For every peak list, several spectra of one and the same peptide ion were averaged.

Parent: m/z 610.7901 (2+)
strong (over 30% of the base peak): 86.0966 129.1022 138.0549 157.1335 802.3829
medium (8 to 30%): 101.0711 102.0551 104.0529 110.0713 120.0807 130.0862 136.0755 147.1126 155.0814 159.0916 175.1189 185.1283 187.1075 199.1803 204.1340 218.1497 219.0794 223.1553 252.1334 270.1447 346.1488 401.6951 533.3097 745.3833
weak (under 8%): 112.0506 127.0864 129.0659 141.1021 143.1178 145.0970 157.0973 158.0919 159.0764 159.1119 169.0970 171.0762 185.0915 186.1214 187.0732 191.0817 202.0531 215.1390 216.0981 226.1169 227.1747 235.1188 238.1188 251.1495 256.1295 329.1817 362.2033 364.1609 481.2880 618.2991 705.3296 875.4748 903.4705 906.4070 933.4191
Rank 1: VSTMPSAWGER
Estimated probability: 0.99
Modified residues: none | Backbone bonds with an ion: 6 of 10 | Order taken from the database: V1-S2, A7-E10
Explained peaks: 802.3829 y7+, 270.1447 b3-H2O+, 175.1189 y1+, 159.0916 imm(W), 187.1075 b2+, 102.0551 imm(E), 401.6951 y7++, 104.0529 imm(M), 169.0970 b2-H2O+, 705.3296 y6+, 159.1119 a2+, 158.0919 y1-NH3+, 238.1188 int PSA-H2O, 256.1295 int PSA, 618.2991 y5+, 933.4191 y8+

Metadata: The sample was obtained from Escherichia coli. The peptide ions were fragmented by HCD.